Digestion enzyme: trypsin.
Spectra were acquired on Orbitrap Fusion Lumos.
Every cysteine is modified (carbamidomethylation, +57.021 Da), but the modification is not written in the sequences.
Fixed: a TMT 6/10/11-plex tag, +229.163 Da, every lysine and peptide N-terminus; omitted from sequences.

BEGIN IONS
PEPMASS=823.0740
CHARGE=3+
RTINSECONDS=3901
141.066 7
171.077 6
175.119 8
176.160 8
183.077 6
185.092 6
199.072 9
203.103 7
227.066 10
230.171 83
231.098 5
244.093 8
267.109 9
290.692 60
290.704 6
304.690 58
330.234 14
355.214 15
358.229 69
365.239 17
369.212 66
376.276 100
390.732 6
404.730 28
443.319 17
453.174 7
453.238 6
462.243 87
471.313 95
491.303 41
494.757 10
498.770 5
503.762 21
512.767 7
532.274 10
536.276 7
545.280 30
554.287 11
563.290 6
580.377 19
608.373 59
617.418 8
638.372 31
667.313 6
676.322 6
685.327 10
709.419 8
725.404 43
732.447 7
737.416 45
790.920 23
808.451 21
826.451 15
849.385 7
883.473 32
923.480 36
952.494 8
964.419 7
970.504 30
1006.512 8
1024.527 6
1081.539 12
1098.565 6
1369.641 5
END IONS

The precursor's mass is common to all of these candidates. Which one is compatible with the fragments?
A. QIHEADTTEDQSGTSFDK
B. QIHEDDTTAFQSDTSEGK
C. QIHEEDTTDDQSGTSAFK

Option A. Match counts for b and y ions: 23 for A, 8 for B and 7 for C.

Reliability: 0.99
Peak annotations:
376.276: y1+
471.313: b2+
462.243: b6++
230.171: tag ion
358.229: b1+
369.212: b4++
608.373: b3+
304.690: b3++
737.416: b4+
725.404: y4+
491.303: y2+
923.480: b6+
883.473: y6+
638.372: y3+
970.504: y7+
404.730: b5++
503.762: b7-H2O++
808.451: b5+
580.377: a3+
443.319: a2+
826.451: y5+
330.234: a1+
1081.539: y8-NH3+
554.287: b8-H2O++
685.327: b10++
267.109: int(HE)
244.093: int(DQ)
952.494: y7-H2O+
1006.512: b7-H2O+
709.419: a4+
512.767: b7++
453.174: int(HEAD)
203.103: int(TT)
563.290: b8++
1098.565: y8+
676.322: b10-H2O++
185.092: int(TT-H2O)
1024.527: b7+
453.238: b6-H2O++
1369.641: b10+
231.098: int(TE)